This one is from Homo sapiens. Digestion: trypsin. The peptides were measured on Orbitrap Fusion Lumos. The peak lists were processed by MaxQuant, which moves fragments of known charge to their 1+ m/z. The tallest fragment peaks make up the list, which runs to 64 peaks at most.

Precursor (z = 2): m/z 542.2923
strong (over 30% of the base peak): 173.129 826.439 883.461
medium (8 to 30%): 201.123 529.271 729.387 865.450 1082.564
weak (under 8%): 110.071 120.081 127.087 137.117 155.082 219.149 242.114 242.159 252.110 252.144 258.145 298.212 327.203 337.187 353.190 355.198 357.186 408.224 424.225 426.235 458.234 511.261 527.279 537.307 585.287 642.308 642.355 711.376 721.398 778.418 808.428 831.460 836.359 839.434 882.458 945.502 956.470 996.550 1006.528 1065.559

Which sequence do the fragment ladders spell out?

The precursor is at m/z 542.2923, its charge is 2+, and its neutral mass is 1082.570 Da.

Series: y; read from: C-terminus; start: water plus a proton (19.018):
y? 242.159: +223.141 = an unassigned stretch
y? 357.186: +115.027 = D
y? 458.234: +101.048 = T
y? 529.271: +71.037 = A
y? 642.355: +113.084 = L/I
y? 729.387: +87.032 = S
y? 826.439: +97.052 = P
y? 883.461: +57.022 = G
y? 996.550: +113.089 = L/I
From the last y ion to the intact peptide (MH+): 87.03 = S

Reading from the N-terminal end, the b series starts at a proton (1.007):
b2 201.123: +200.116 = a gap that may be L/I + S, or T + V (this step gives no order)
b3 258.145: +57.022 = G
b4 355.198: +97.053 = P

Reading, N- to C-terminus: SLGPSLATD[223.141 Da] (unresolved stretches are given as masses). L stands for leucine or isoleucine, which have the same mass.

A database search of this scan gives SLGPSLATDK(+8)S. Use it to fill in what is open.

K(+8)S weighs 223.141, for the gap of 223.141.
Whole peptide: calculated 1082.570 Da, measured 1082.570.

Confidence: 0.99
Marked peaks: 127.087 internal GP-CO | 155.082 internal GP | 173.129 a2 | 201.123 b2 | 242.114 internal GPS | 242.159 y2 | 252.144 internal DK(+8) | 258.145 b3 | 327.203 a4 | 337.187 b4-H2O | 353.190 internal TDK(+8) | 355.198 b4 | 357.186 y3 | 424.225 internal ATDK(+8) | 458.234 y4 | 511.261 y5-H2O | 529.271 y5 | 537.307 b6-H2O | 585.287 internal PSLATD | 642.355 y6 | 711.376 y7-H2O | 729.387 y7 | 808.428 y8-H2O | 826.439 y8 | 865.450 y9-H2O | 883.461 y9 | 996.550 y10